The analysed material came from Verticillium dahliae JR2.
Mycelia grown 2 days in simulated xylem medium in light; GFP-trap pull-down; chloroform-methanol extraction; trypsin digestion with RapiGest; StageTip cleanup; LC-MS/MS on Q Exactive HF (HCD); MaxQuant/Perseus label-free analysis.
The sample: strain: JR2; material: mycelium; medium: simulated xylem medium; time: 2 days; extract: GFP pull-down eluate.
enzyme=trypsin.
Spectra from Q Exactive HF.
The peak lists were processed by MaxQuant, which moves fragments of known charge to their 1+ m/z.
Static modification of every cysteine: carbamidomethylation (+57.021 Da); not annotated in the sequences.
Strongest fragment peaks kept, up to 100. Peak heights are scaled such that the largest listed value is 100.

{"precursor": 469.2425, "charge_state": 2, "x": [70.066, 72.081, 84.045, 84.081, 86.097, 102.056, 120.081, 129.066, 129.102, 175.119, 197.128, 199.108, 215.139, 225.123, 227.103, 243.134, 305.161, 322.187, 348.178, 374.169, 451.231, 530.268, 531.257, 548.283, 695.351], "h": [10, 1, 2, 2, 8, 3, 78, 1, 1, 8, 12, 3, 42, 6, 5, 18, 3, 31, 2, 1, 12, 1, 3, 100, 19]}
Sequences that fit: {"ELFPEFR": "firm"}
Mods: none
Monoisotopic mass: 936.4705 Da
Backbone bonds with an ion: 5 of 6
Protein: Thioredoxin domain-containing protein (BJF96_g930, A0A2J8EDF3)
Location: 203-209
Protein's organism: Verticillium dahliae
What each peak is:
mz,ion
548.283,y(4)
120.081,imm(F)
215.139,a(2)
322.187,y(2)
695.351,y(5)
243.134,b(2)
451.231,y(3)
70.066,imm(P)
86.097,imm(L/I)
175.119,y(1)
225.123,b(2)-H2O
227.103,internal-PE
531.257,y(4)-NH3
102.056,a(1)
305.161,y(2)-NH3
199.108,internal-PE-CO
348.178,y(5)++
84.045,imm(E-H2O)
530.268,y(4)-H2O
374.169,internal-FPE